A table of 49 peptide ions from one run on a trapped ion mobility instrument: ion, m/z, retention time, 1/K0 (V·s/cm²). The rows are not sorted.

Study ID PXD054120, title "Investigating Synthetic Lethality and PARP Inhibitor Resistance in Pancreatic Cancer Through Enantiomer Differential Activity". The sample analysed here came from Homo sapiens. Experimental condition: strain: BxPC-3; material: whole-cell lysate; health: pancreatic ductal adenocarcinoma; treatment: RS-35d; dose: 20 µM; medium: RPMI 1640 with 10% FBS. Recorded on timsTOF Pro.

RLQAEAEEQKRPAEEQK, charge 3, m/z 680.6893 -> 1/K0 0.877, RT 11.8 min
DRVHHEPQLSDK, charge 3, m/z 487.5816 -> 1/K0 0.796, RT 11.0 min
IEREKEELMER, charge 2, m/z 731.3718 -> 1/K0 1.003, RT 15.0 min
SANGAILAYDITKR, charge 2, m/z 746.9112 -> 1/K0 1.098, RT 29.6 min
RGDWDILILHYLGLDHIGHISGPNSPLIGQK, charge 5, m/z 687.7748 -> 1/K0 0.952, RT 54.8 min
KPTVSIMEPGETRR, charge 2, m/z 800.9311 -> 1/K0 1.035, RT 18.7 min
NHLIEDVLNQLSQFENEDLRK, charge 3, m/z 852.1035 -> 1/K0 1.042, RT 54.7 min
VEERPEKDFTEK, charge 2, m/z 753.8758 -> 1/K0 1.016, RT 14.4 min
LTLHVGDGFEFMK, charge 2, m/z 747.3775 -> 1/K0 1.042, RT 40.9 min
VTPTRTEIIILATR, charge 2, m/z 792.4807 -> 1/K0 1.083, RT 33.3 min
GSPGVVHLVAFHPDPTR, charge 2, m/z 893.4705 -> 1/K0 1.163, RT 29.9 min
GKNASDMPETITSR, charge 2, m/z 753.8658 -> 1/K0 1.005, RT 18.8 min
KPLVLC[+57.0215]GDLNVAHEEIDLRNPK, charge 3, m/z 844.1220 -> 1/K0 1.080, RT 33.7 min
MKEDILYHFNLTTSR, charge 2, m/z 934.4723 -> 1/K0 1.136, RT 34.7 min
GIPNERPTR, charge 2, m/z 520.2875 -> 1/K0 0.844, RT 13.1 min
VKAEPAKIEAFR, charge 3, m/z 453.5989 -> 1/K0 0.807, RT 19.2 min
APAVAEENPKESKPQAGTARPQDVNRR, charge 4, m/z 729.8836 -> 1/K0 0.973, RT 14.7 min
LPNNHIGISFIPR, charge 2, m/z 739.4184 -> 1/K0 1.019, RT 34.7 min
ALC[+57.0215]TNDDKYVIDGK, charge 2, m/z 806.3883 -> 1/K0 1.112, RT 22.9 min
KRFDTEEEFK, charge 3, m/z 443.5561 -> 1/K0 0.764, RT 16.2 min
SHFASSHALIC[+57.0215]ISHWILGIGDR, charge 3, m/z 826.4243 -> 1/K0 1.052, RT 47.1 min
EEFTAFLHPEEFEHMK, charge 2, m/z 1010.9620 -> 1/K0 1.165, RT 40.8 min
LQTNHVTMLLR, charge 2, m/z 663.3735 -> 1/K0 0.988, RT 27.3 min
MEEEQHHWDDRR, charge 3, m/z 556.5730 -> 1/K0 0.777, RT 12.3 min
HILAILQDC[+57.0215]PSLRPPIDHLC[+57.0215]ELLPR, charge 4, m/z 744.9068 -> 1/K0 1.004, RT 49.8 min
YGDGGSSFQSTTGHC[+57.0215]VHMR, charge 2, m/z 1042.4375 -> 1/K0 1.231, RT 19.1 min
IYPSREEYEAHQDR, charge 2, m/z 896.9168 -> 1/K0 1.106, RT 15.5 min
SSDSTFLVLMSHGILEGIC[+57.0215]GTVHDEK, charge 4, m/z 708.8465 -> 1/K0 0.995, RT 53.6 min
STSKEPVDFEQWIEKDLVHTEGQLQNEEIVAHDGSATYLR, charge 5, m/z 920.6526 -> 1/K0 1.099, RT 49.1 min
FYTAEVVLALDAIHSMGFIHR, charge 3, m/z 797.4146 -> 1/K0 1.083, RT 57.6 min
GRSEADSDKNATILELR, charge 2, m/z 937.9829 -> 1/K0 1.105, RT 23.8 min
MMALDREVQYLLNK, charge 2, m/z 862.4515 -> 1/K0 1.137, RT 44.1 min
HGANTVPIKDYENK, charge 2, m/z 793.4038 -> 1/K0 1.052, RT 16.0 min
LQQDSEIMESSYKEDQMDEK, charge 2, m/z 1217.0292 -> 1/K0 1.238, RT 26.4 min
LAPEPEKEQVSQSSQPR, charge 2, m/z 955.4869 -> 1/K0 1.133, RT 16.9 min
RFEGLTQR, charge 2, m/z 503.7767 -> 1/K0 0.835, RT 16.0 min
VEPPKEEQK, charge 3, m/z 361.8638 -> 1/K0 0.694, RT 7.8 min
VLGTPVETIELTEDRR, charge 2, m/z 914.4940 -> 1/K0 1.166, RT 34.6 min
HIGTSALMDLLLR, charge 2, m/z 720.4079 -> 1/K0 1.038, RT 47.5 min
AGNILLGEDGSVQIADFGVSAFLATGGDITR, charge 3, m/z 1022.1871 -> 1/K0 1.208, RT 59.6 min
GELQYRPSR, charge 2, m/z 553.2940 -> 1/K0 0.873, RT 14.8 min
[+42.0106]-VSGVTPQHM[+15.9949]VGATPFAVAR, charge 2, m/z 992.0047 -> 1/K0 1.256, RT 59.1 min
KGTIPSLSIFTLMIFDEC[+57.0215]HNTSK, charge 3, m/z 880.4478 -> 1/K0 1.122, RT 52.6 min
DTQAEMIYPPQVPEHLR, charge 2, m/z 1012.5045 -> 1/K0 1.216, RT 35.7 min
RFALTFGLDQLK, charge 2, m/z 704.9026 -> 1/K0 1.037, RT 42.5 min
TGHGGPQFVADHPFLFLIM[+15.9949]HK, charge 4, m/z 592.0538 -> 1/K0 0.875, RT 39.9 min
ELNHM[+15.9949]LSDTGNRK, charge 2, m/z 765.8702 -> 1/K0 1.026, RT 12.1 min
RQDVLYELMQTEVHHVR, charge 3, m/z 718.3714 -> 1/K0 0.960, RT 36.5 min
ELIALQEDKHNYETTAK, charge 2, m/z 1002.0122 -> 1/K0 1.247, RT 23.6 min